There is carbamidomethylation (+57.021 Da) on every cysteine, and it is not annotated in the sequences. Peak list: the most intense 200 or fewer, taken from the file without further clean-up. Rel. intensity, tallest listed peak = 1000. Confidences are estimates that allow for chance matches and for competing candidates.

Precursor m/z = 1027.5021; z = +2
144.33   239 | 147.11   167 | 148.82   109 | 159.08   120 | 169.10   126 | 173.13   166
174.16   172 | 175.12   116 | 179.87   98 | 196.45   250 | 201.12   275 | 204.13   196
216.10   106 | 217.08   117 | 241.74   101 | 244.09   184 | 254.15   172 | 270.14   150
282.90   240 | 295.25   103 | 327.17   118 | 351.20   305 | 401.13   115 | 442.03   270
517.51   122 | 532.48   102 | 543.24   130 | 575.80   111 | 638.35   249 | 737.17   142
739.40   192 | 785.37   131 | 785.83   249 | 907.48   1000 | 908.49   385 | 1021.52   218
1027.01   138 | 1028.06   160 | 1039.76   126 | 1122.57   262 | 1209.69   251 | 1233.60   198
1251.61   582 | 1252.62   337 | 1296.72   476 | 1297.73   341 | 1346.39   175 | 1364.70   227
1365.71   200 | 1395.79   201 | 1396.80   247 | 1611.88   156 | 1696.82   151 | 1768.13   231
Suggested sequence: GTLSDSEIETNPATSTVFGK
Estimated probability: 0.99
Molecular formula: C87H140N22O35 | Calculated monoisotopic mass: 2052.9851 Da | Intensity explained: 51% | Bonds covered: 11 of 19 | Protein match: MAP kinase-activating death domain protein (MADD, A0A671Y361) | Taxon: Sparus aurata | Measured neutral mass: 2052.990 Da | Residues whose order the peaks leave open: G1-T2, L3-E7, P12-A13, S15-V17
Peak annotations: y1 (147.11); b2 (159.08); int(PA) (169.10); int(LS-CO) (173.13); int(LS) (201.12); y2 (204.13); int(TN) (216.10); int(SE) (217.08); b3-H2O (254.15); int(PAT) (270.14); y3 (351.20); b6-H2O (543.24); y6 (638.35); y7 (739.40); y9 (907.48); y9 M+1 (908.49); y10 (1021.52); y11 (1122.57); y12-H2O (1233.60); y12 (1251.61); y12 M+1 (1252.62); y13 (1364.70); y13 M+1 (1365.71)

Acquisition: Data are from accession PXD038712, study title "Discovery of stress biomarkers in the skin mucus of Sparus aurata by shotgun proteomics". Sample from Sparus aurata. Recorded for this sample: material: skin mucus; treatment: hypoxia. Protease: trypsin. The mass spectrometer used for acquisition was Q Exactive.